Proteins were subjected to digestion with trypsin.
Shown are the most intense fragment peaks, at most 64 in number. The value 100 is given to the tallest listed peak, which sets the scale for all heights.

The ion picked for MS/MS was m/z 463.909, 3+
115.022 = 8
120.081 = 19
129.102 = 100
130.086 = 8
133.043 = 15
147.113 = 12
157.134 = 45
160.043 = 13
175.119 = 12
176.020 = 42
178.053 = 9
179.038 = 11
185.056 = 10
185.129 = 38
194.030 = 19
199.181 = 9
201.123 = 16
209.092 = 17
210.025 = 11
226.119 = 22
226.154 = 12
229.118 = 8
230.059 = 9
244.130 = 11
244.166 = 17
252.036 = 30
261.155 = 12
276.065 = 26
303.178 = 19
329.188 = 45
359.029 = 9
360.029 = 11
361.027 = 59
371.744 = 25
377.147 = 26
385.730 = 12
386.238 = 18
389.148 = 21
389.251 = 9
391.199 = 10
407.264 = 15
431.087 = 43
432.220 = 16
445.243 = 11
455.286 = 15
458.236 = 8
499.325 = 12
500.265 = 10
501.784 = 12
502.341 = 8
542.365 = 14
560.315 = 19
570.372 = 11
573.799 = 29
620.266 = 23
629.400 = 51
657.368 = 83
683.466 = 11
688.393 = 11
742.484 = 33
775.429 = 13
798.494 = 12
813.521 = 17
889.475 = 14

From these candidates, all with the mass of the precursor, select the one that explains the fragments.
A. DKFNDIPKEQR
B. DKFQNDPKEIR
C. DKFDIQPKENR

Best fit: A

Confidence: firm, 99%
Fragment annotation:
m/z 120.081: immonium F
m/z 175.119: y1
m/z 226.119: b2-H2O
m/z 244.130: b2
m/z 303.178: y2
m/z 329.188: y5 2+
m/z 377.147: internal FND
m/z 385.730: y6 2+
m/z 391.199: b3
m/z 432.220: y3
m/z 458.236: precursor-NH3 3+
m/z 500.265: y8 2+
m/z 560.315: y4
m/z 573.799: y9 2+
m/z 620.266: b5
m/z 657.368: y5
Apparently also in the isolation window: C[+57.0215]DILNSGELKNK [z=3] - y1 147.113, y2 261.155, b2 276.065, b3 389.148, y3 389.251, y7 775.429, y8 889.475